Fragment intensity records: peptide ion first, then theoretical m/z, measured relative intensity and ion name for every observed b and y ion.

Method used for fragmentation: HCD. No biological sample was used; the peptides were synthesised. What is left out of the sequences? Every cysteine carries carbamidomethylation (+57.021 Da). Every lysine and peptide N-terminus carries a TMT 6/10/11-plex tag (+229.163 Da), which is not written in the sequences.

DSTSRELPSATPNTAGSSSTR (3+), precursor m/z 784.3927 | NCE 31
m/z: 175.119; y: 1600; ann: y1
m/z: 345.197; y: 1200; ann: b1
m/z: 388.709; y: 1100; ann: b5(2+)
m/z: 450.231; y: 400; ann: y4
m/z: 453.230; y: 1700; ann: b6(2+)
m/z: 489.236; y: 3799; ann: y10(2+)
m/z: 509.772; y: 2400; ann: b7(2+)
m/z: 539.760; y: 600; ann: y11(2+)
m/z: 594.284; y: 1000; ann: y6
m/z: 601.814; y: 600; ann: b9(2+)
m/z: 637.333; y: 2200; ann: b10(2+)
m/z: 665.321; y: 1300; ann: y7
m/z: 667.321; y: 1400; ann: y14(2+)
m/z: 687.857; y: 10000; ann: b11(2+)
m/z: 766.369; y: 1600; ann: y8
m/z: 793.405; y: 600; ann: b13(2+)
m/z: 843.928; y: 1200; ann: b14(2+)
m/z: 879.447; y: 1400; ann: b15(2+)
m/z: 880.412; y: 1200; ann: y9
m/z: 951.474; y: 600; ann: b17(2+)
m/z: 960.474; y: 1400; ann: y19(2+)
m/z: 977.465; y: 6899; ann: y10
m/z: 994.990; y: 1200; ann: b18(2+)
m/z: 1003.991; y: 3799; ann: y20(2+)
m/z: 1018.537; y: 600; ann: b7
m/z: 1038.506; y: 600; ann: b19(2+)
m/z: 1078.512; y: 1000; ann: y11
m/z: 1089.030; y: 1500; ann: b20(2+)
m/z: 1333.634; y: 1899; ann: y14
m/z: 1374.706; y: 1600; ann: b11
m/z: 1446.718; y: 400; ann: y15

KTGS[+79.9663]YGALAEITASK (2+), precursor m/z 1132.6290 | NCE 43
m/z: 376.276; y: 7300; ann: y1
m/z: 463.308; y: 7202; ann: y2
m/z: 534.345; y: 4900; ann: y3
m/z: 587.428; y: 10000; ann: b1
m/z: 635.393; y: 5801; ann: y4
m/z: 688.476; y: 2000; ann: b2
m/z: 745.497; y: 2300; ann: b3
m/z: 748.477; y: 3101; ann: y5
m/z: 877.519; y: 1500; ann: y6
m/z: 948.556; y: 2000; ann: y7
m/z: 1061.640; y: 1100; ann: y8

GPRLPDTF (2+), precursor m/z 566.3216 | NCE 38
m/z: 166.086; y: 900; ann: y1
m/z: 267.134; y: 900; ann: y2
m/z: 287.192; y: 600; ann: b1
m/z: 327.218; y: 400; ann: b4(2+)
m/z: 375.745; y: 200; ann: b5(2+)
m/z: 433.258; y: 10000; ann: b6(2+)
m/z: 479.214; y: 700; ann: y4
m/z: 483.782; y: 900; ann: b7(2+)
m/z: 540.346; y: 300; ann: b3
m/z: 592.298; y: 200; ann: y5
m/z: 653.430; y: 100; ann: b4
m/z: 845.452; y: 300; ann: y7
m/z: 865.509; y: 300; ann: b6

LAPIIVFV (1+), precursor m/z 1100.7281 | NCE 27
m/z: 265.155; y: 400; ann: y2
m/z: 343.254; y: 2900; ann: b1
m/z: 414.291; y: 8501; ann: b2
m/z: 477.307; y: 200; ann: y4
m/z: 511.344; y: 600; ann: b3
m/z: 624.428; y: 4700; ann: b4
m/z: 687.444; y: 1500; ann: y6
m/z: 737.512; y: 9102; ann: b5
m/z: 758.481; y: 1200; ann: y7
m/z: 836.581; y: 10000; ann: b6
m/z: 983.649; y: 4800; ann: b7

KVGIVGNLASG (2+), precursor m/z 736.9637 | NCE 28
m/z: 163.071; y: 900; ann: y2
m/z: 234.108; y: 400; ann: y3
m/z: 347.193; y: 200; ann: y4
m/z: 478.339; y: 2100; ann: b5(2+)
m/z: 518.257; y: 100; ann: y6
m/z: 563.871; y: 8701; ann: b7(2+)
m/z: 587.428; y: 800; ann: b1
m/z: 617.325; y: 200; ann: y7
m/z: 620.413; y: 9800; ann: b8(2+)
m/z: 655.932; y: 10000; ann: b9(2+)
m/z: 686.497; y: 300; ann: b2
m/z: 699.448; y: 3000; ann: b10(2+)
m/z: 743.518; y: 200; ann: b3
m/z: 856.602; y: 500; ann: b4
m/z: 955.670; y: 500; ann: b5
m/z: 1012.692; y: 300; ann: b6
m/z: 1126.735; y: 400; ann: b7
m/z: 1239.819; y: 100; ann: b8

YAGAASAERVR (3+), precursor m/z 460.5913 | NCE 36
m/z: 175.119; y: 5898; ann: y1
m/z: 215.648; y: 3899; ann: y3(2+)
m/z: 274.187; y: 1600; ann: y2
m/z: 280.169; y: 400; ann: y4(2+)
m/z: 315.688; y: 800; ann: y5(2+)
m/z: 359.204; y: 1100; ann: y6(2+)
m/z: 393.234; y: 1801; ann: b1
m/z: 394.722; y: 800; ann: y7(2+)
m/z: 430.241; y: 300; ann: y8(2+)
m/z: 430.288; y: 800; ann: y3
m/z: 458.752; y: 1600; ann: y9(2+)
m/z: 464.271; y: 1700; ann: b2
m/z: 494.270; y: 4199; ann: y10(2+)
m/z: 521.292; y: 7402; ann: b3
m/z: 553.793; y: 5098; ann: b9(2+)
m/z: 559.331; y: 600; ann: y4
m/z: 592.329; y: 10000; ann: b4
m/z: 603.327; y: 1801; ann: b10(2+)
m/z: 630.368; y: 600; ann: y5
m/z: 663.366; y: 3401; ann: b5
m/z: 717.400; y: 900; ann: y6
m/z: 750.398; y: 1100; ann: b6
m/z: 788.437; y: 500; ann: y7
m/z: 821.435; y: 300; ann: b7
m/z: 859.474; y: 200; ann: y8
m/z: 916.496; y: 400; ann: y9
m/z: 950.478; y: 600; ann: b8
m/z: 987.533; y: 500; ann: y10

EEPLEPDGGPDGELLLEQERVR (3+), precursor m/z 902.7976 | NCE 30
m/z: 175.119; y: 1400; ann: y1
m/z: 215.648; y: 700; ann: y3(2+)
m/z: 274.187; y: 300; ann: y2
m/z: 344.198; y: 1200; ann: y5(2+)
m/z: 359.213; y: 1400; ann: b1
m/z: 408.720; y: 100; ann: y6(2+)
m/z: 430.288; y: 600; ann: y3
m/z: 465.262; y: 200; ann: y7(2+)
m/z: 488.255; y: 3899; ann: b2
m/z: 521.804; y: 200; ann: y8(2+)
m/z: 578.346; y: 900; ann: y9(2+)
m/z: 585.308; y: 300; ann: b3
m/z: 642.867; y: 100; ann: y10(2+)
m/z: 671.378; y: 8198; ann: y11(2+)
m/z: 687.390; y: 200; ann: y5
m/z: 698.392; y: 1200; ann: b4
m/z: 777.418; y: 300; ann: y13(2+)
m/z: 805.928; y: 300; ann: y14(2+)
m/z: 816.432; y: 300; ann: y6
m/z: 827.435; y: 5698; ann: b5
m/z: 834.439; y: 10000; ann: y15(2+)
m/z: 924.488; y: 100; ann: b6
m/z: 929.516; y: 300; ann: y7
m/z: 940.479; y: 3201; ann: y17(2+)
m/z: 1005.000; y: 200; ann: y18(2+)
m/z: 1039.515; y: 4600; ann: b7
m/z: 1042.600; y: 200; ann: y8
m/z: 1096.536; y: 400; ann: b8
m/z: 1110.069; y: 2100; ann: y20(2+)
m/z: 1153.557; y: 700; ann: b9
m/z: 1155.684; y: 100; ann: y9
m/z: 1174.590; y: 400; ann: y21(2+)
m/z: 1217.103; y: 300; ann: b20(2+)
m/z: 1266.637; y: 500; ann: b21(2+)
m/z: 1341.749; y: 500; ann: y11
m/z: 1365.637; y: 1700; ann: b11
m/z: 1551.701; y: 200; ann: b13

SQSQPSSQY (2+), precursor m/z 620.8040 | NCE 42
m/z: 182.081; y: 1200; ann: y1
m/z: 310.140; y: 300; ann: y2
m/z: 317.202; y: 1400; ann: b1
m/z: 445.261; y: 4099; ann: b2
m/z: 532.293; y: 5498; ann: b3
m/z: 581.257; y: 200; ann: y5
m/z: 660.351; y: 10000; ann: b4
m/z: 757.404; y: 300; ann: b5
m/z: 844.436; y: 1000; ann: b6
m/z: 931.468; y: 300; ann: b7